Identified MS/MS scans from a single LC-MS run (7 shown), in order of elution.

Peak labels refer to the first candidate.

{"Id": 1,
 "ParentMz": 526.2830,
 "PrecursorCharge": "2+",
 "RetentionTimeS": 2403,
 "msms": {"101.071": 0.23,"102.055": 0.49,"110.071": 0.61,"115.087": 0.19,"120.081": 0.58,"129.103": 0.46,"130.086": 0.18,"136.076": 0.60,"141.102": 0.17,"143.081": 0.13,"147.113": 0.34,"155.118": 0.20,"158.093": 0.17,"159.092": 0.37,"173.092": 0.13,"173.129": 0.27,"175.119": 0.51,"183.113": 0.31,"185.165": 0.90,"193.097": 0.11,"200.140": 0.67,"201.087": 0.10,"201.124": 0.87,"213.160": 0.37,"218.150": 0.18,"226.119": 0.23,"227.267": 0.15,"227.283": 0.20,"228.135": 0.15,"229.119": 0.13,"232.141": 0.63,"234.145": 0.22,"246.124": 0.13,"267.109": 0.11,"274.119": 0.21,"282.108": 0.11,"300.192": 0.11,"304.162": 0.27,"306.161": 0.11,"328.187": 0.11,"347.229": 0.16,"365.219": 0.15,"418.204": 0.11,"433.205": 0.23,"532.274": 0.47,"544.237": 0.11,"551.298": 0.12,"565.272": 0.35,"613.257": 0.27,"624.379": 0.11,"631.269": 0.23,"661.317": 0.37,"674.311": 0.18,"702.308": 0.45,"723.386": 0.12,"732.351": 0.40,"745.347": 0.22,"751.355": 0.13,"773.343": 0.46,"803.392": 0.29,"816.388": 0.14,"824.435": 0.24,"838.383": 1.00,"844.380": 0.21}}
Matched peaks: 147.113 is y1 +K | 218.150 is y2 +A | 365.219 is y3 +F | 551.298 is y4 +W | 723.386 is y6 +TA | 824.435 is y7 +T | 228.135 is b2 +NL | 129.103 is y1-H2O | 130.086 is y1-NH3 | 201.124 is y2-NH3 | 200.140 is a2 | 120.081 is imm. F | 159.092 is imm. W
Peptide candidates: {"NLTTAWFAK": "confident"}
Mass error: +1.5 ppm
Share of listed intensity explained: 24%

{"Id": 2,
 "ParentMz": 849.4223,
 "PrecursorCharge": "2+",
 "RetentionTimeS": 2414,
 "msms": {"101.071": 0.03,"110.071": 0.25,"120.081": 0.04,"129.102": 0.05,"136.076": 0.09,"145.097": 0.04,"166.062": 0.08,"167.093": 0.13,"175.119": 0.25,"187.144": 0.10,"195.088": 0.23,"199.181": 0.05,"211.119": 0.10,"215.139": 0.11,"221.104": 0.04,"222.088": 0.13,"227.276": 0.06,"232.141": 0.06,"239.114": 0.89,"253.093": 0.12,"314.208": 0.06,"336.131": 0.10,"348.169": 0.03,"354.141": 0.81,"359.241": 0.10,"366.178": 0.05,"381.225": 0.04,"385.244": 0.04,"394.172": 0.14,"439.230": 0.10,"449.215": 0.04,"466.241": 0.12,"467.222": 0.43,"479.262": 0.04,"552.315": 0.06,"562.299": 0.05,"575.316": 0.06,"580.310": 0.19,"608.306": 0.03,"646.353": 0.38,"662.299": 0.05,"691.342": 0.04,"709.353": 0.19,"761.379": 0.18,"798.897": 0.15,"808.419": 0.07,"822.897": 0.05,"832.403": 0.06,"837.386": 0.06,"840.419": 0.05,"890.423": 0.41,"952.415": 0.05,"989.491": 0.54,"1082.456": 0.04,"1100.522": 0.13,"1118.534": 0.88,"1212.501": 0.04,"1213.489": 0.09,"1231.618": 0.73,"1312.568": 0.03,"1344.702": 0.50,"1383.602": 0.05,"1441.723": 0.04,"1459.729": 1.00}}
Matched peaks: 175.119 is y1 +R | 359.241 is y3 +AI | 575.316 is y5 +SE | 646.353 is y6 +A | 761.379 is y7 +D | 890.423 is y8 +E | 989.491 is y9 +V | 1118.534 is y10 +E | 1231.618 is y11 +L | 1344.702 is y12 +L | 1459.729 is y13 +D | 798.897 is y14++ +H | 239.114 is b2 +TH | 354.141 is b3 +D | 467.222 is b4 +L | 580.310 is b5 +L | 709.353 is b6 +E | 808.419 is b7 +V | 1100.522 is y10-H2O | 1441.723 is y13-H2O | 221.104 is b2-H2O | 336.131 is b3-H2O | 449.215 is b4-H2O | 562.299 is b5-H2O | 691.342 is b6-H2O | 211.119 is a2 | 439.230 is a4 | 552.315 is a5 | 840.419 is prec-H2O++ | 253.093 is int HD | 366.178 is int HDL | 479.262 is int HDLL | 110.071 is imm. H
Peptide candidates: {"THDLLEVEDASEAIR": "confident"}
Mass error: +1.9 ppm
Share of listed intensity explained: 80%

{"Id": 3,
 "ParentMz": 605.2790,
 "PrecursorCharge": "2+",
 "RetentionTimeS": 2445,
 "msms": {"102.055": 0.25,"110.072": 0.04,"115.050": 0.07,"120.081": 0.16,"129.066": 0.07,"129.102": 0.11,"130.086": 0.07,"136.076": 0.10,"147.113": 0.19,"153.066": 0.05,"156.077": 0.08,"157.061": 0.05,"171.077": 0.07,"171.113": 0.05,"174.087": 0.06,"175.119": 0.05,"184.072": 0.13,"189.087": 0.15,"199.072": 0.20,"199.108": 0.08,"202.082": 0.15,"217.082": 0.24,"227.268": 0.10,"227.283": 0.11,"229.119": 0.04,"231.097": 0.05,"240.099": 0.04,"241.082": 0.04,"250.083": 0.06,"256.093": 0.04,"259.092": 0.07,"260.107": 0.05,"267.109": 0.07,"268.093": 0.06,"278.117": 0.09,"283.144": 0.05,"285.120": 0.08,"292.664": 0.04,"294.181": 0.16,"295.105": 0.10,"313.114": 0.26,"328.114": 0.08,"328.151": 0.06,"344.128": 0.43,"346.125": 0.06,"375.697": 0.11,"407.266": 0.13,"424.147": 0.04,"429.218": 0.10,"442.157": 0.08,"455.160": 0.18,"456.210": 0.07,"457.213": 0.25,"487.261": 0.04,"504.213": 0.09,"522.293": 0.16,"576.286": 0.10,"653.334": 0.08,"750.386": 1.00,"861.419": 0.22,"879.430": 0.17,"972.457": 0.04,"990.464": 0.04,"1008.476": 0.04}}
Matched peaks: 147.113 is y1 +K | 294.181 is y2 +F | 407.266 is y3 +L | 522.293 is y4 +D | 653.334 is y5 +M | 750.386 is y6 +P | 375.697 is y6++ | 879.430 is y7 +E | 1008.476 is y8 +E | 115.050 is b2 +GG | 202.082 is b3 +S | 129.102 is y1-H2O | 130.086 is y1-NH3 | 861.419 is y7-H2O | 990.464 is y8-H2O | 184.072 is b3-H2O | 313.114 is b4-H2O | 442.157 is b5-H2O | 174.087 is a3 | 189.087 is int SE-CO | 199.072 is int SE-H2O | 217.082 is int SE | 229.119 is int DL | 231.097 is int EE-CO | 241.082 is int EE-H2O | 259.092 is int EE | 328.114 is int SEE-H2O | 344.128 is int PMD | 346.125 is int SEE | 457.213 is int PMDL | 102.055 is imm. E | 120.081 is imm. F
Peptide candidates: {"GGSEEPMDLFK": "confident"}
Mass error: +4.2 ppm
Share of listed intensity explained: 70%

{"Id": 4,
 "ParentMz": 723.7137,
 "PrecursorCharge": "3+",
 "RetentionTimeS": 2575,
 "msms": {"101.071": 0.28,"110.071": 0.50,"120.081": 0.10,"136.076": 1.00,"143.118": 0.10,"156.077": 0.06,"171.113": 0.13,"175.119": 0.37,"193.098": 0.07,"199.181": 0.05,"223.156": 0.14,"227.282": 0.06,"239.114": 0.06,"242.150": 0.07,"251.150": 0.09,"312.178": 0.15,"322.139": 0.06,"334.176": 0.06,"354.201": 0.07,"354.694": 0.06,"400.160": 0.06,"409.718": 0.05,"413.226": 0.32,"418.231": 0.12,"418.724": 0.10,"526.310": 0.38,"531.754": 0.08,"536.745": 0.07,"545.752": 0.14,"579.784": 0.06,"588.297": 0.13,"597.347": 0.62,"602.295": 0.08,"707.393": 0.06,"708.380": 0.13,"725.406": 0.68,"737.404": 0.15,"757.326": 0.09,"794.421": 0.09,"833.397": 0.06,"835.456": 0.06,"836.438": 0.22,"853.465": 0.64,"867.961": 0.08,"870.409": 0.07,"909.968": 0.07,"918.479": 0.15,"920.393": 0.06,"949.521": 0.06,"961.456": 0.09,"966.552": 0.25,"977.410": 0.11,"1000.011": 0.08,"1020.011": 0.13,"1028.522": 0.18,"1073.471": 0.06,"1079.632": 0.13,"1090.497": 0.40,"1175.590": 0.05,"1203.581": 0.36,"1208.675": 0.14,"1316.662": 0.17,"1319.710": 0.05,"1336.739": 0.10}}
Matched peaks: 175.119 is y1 +R | 312.178 is y2 +H | 413.226 is y3 +T | 526.310 is y4 +L | 597.347 is y5 +A | 725.406 is y6 +Q | 853.465 is y7 +Q | 966.552 is y8 +L | 1079.632 is y9 +L | 1208.675 is y10 +E | 1336.739 is y11 +Q | 737.404 is y12++ +H | 794.421 is y13++ +N | 867.961 is y14++ +F | 918.479 is y15++ +T | 1000.011 is y16++ +Y | 1028.522 is y17++ +G | 171.113 is b2 +LG | 334.176 is b3 +Y | 833.397 is b7 | 961.456 is b8 +Q | 1090.497 is b9 +E | 545.752 is b9++ | 1203.581 is b10 +L | 602.295 is b10++ | 1316.662 is b11 +L | 707.393 is y6-H2O | 708.380 is y6-NH3 | 354.201 is y6-H2O++ | 354.694 is y6-NH3++ | 835.456 is y7-H2O | 836.438 is y7-NH3 | 418.231 is y7-H2O++ | 418.724 is y7-NH3++ | 949.521 is y8-NH3 | 1319.710 is y11-NH3 | 909.968 is y15-NH3++ | 1020.011 is y17-NH3++ | 1073.471 is b9-NH3 | 536.745 is b9-H2O++ | 143.118 is a2 | 1175.590 is a10 | 239.114 is int TH | 242.150 is int LQ | 322.139 is int GYT | 101.071 is imm. Q | 110.071 is imm. H | 120.081 is imm. F | 136.076 is imm. Y
Peptide candidates: {"LGYTFNHQELLQQALTHR": "confident"}
Mass error: +3.0 ppm
Share of listed intensity explained: 89%

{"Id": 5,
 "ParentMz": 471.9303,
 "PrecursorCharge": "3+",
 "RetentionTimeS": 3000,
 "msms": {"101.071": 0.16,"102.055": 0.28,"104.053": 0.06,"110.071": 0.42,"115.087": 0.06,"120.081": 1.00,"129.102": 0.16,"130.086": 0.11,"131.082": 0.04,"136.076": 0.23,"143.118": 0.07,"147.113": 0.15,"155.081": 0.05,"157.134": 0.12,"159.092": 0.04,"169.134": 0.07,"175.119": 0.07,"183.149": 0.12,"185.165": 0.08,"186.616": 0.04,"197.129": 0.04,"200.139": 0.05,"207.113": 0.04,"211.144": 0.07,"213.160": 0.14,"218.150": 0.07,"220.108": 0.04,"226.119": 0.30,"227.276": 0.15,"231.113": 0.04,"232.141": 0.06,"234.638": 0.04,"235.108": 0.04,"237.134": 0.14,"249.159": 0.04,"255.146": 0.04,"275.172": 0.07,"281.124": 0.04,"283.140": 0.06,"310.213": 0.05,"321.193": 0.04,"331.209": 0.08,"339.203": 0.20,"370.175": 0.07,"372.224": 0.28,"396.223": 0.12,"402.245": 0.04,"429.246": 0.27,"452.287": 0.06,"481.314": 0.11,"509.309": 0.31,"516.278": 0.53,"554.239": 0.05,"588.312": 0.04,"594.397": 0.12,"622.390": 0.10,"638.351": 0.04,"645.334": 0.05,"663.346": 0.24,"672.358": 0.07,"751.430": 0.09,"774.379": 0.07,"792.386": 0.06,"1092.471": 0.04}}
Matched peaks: 147.113 is y1 +K | 218.150 is y2 +A | 275.172 is y3 +G | 372.224 is y4 +P | 186.616 is y4++ | 429.246 is y5 +G | 516.278 is y6 +S | 663.346 is y7 +F | 792.386 is y8 +E | 211.144 is b2 +LP | 339.203 is b3 +Q | 452.287 is b4 +L | 509.309 is b5 +G | 622.390 is b6 +I | 751.430 is b7 +E | 129.102 is y1-H2O | 130.086 is y1-NH3 | 200.139 is y2-H2O | 645.334 is y7-H2O | 774.379 is y8-H2O | 321.193 is b3-H2O | 183.149 is a2 | 481.314 is a5 | 594.397 is a6 | 155.081 is int GP | 207.113 is int FS-CO | 226.119 is int PQ | 235.108 is int FS | 283.140 is int GPGA | 396.223 is int PQLG | 638.351 is int PQLGIE | 101.071 is imm. Q | 102.055 is imm. E | 120.081 is imm. F
Peptide candidates: {"LPQLGIEFSGPGAK": "confident"}
Mass error: +1.9 ppm
Share of listed intensity explained: 69%

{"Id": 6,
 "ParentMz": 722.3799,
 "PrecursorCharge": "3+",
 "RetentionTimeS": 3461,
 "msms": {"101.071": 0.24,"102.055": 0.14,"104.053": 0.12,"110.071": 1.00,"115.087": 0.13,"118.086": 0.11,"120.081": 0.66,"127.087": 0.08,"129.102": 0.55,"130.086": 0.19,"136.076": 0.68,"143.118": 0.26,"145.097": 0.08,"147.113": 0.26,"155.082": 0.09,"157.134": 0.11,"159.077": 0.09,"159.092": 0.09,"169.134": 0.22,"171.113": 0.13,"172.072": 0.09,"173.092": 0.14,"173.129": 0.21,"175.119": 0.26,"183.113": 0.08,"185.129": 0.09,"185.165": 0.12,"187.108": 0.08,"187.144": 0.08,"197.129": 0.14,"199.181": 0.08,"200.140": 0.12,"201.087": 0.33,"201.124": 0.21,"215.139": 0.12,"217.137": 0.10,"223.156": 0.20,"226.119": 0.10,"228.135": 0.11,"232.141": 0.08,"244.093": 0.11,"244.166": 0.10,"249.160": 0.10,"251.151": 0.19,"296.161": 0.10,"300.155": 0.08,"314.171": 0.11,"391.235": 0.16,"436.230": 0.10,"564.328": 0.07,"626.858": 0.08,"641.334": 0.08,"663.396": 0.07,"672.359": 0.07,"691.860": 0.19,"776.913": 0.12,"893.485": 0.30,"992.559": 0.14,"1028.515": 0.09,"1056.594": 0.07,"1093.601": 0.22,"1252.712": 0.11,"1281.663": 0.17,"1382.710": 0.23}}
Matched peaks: 175.119 is y1 +R | 232.141 is y2 +G | 436.230 is y4 +GF | 564.328 is y5 +K | 663.396 is y6 +V | 893.485 is y8 +TE | 992.559 is y9 +V | 1093.601 is y10 +T | 1281.663 is y12 +GM | 641.334 is y12++ | 1382.710 is y13 +T | 691.860 is y13++ | 776.913 is y15++ +GI | 201.087 is b2 +EA | 314.171 is b3 +L | 296.161 is b3-H2O | 102.055 is a1 | 173.092 is a2 | 300.155 is int AEV | 104.053 is imm. M | 120.081 is imm. F
Peptide candidates: {"EALAEVGITGMTVTEVKGFGR": "confident"}
Mass error: -0.9 ppm
Share of listed intensity explained: 34%

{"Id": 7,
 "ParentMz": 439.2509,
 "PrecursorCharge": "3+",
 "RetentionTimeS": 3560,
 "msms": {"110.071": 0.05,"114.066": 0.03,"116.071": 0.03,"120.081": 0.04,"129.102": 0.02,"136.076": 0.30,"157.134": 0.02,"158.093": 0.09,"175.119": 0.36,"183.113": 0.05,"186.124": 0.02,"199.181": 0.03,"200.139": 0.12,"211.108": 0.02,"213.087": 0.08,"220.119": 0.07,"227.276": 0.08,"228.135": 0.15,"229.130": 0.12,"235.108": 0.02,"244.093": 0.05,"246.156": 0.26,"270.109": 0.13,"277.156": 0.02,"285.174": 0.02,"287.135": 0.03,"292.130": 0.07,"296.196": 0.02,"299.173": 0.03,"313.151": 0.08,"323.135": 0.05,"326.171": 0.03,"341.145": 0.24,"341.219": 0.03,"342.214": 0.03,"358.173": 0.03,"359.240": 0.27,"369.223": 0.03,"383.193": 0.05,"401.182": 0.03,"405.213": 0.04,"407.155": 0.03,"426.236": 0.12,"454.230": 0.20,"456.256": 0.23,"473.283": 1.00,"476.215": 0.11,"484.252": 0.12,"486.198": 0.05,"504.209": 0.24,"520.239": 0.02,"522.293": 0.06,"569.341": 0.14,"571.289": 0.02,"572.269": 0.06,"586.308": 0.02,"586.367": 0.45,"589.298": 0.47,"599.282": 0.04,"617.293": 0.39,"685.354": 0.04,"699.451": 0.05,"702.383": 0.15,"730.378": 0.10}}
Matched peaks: 175.119 is y1 +R | 246.156 is y2 +A | 359.240 is y3 +L | 473.283 is y4 +N | 586.367 is y5 +L | 699.451 is y6 +L | 326.171 is b3 +LPD | 383.193 is b4 +G | 454.230 is b5 +A | 617.293 is b6 +Y | 730.378 is b7 +L | 158.093 is y1-NH3 | 229.130 is y2-NH3 | 342.214 is y3-NH3 | 456.256 is y4-NH3 | 569.341 is y5-NH3 | 285.174 is y5-NH3++ | 599.282 is b6-H2O | 426.236 is a5 | 589.298 is a6 | 702.383 is a7 | 200.139 is int LN-CO | 213.087 is int PD | 228.135 is int LN | 235.108 is int AY | 244.093 is int DGA | 270.109 is int PDG | 277.156 is int YL | 292.130 is int GAY | 299.173 is int NLA | 341.145 is int PDGA | 341.219 is int LLN | 405.213 is int GAYL | 407.155 is int DGAY | 504.209 is int PDGAY | 136.076 is imm. Y
Peptide candidates: {"LPDGAYLLNLAR": "confident"}
Mass error: +1.0 ppm
Share of listed intensity explained: 83%

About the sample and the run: The protease here was trypsin. The data were collected using HCD fragmentation.